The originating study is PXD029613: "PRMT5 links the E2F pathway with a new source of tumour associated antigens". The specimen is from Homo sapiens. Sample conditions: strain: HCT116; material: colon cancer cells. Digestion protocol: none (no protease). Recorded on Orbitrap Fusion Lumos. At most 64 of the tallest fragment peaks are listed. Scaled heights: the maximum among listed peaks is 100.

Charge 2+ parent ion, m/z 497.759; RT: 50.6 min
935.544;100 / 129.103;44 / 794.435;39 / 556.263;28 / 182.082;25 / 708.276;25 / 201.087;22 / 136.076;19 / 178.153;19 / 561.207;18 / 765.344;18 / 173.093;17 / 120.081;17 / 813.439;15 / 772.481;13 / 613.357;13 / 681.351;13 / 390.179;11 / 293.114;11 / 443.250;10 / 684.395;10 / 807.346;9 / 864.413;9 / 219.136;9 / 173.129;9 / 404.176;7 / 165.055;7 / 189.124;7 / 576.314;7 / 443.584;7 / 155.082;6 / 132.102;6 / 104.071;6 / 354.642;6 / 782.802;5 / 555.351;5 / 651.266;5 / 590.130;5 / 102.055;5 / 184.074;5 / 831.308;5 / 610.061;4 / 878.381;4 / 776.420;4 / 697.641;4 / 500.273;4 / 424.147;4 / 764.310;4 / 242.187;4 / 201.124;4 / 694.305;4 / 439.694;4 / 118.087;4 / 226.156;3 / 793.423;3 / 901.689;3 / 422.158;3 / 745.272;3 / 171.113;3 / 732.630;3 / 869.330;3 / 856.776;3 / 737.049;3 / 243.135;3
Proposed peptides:
  AEIVSALEY (0.95)
Chemical formula: C45H71N9O16
Intensity explained: 26%
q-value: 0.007
Measured neutral mass: 993.503 Da
Annotated peaks:
y7: 794.44
y1: 182.08
b2: 201.09
imm(Y): 136.08
a2: 173.09
b8: 813.44
y6: 681.35
y2-H2O: 293.11
b7: 684.40
imm(E): 102.06
y7-H2O: 776.42
b5: 500.27